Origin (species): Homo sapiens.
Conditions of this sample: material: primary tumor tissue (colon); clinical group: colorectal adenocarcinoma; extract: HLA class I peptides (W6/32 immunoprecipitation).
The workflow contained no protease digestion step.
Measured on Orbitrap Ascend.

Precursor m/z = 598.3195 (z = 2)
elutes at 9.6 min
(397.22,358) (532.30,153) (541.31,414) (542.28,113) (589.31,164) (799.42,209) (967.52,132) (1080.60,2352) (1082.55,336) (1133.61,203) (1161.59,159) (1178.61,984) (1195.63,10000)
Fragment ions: 397.22 [y3 +HQL]; 1080.60 [y8]; 799.42 [b6]; 532.30 [y8-17^2]; 589.31 [prec-18^2]; 1195.63 [prec]
Potential peptides:
1. DQRKRDHQL (prob. 0.90)
Mods: none | Theoretical neutral mass: 1194.6218 Da | Precursor mass error: +2.2 ppm | Explained intensity: 85% | Backbone bonds with an ion: 2 of 8 | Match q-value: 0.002 | Species: Homo sapiens | Precursor neutral mass: 1194.624 Da